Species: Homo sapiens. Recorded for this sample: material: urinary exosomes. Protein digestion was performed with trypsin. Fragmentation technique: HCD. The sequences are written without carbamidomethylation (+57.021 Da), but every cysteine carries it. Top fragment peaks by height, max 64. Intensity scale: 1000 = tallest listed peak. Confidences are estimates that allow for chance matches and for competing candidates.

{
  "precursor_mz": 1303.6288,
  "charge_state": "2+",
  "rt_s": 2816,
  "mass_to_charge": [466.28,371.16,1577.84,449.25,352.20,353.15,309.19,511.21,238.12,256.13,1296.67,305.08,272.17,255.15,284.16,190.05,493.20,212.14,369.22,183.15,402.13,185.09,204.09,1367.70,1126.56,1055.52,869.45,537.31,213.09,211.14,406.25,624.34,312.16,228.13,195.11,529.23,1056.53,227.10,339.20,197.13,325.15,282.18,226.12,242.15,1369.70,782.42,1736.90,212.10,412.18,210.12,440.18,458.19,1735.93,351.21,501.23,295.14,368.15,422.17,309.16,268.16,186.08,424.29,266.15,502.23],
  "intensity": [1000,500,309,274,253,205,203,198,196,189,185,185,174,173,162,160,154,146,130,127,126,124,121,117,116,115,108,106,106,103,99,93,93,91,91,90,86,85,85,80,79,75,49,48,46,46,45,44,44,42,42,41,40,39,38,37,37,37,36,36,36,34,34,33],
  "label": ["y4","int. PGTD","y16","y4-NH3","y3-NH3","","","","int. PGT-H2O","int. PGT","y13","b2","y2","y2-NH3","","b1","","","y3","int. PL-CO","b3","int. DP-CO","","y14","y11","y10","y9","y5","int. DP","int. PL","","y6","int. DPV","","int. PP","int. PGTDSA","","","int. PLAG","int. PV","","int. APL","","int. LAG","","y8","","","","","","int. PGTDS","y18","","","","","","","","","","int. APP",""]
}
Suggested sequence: [Acetyl]-M[Oxidation]DPVPGTDSAPLAGLAWSSASAPPPR
Confidence: very strong, 99%
Mods: acetylation on the N-terminus and oxidation on M1; Chemical formula: C114H176N30O38S; Monoisotopic mass: 2605.2483 Da; Cleavages seen: 16 of 25; Protein: Multivesicular body subunit 12A (MVB12A, Q96EY5); Protein's organism: Homo sapiens; Stretches of unproven order: V4-D8, S9-A10, P11-L12, G14-L15, S19-A20, P25-R26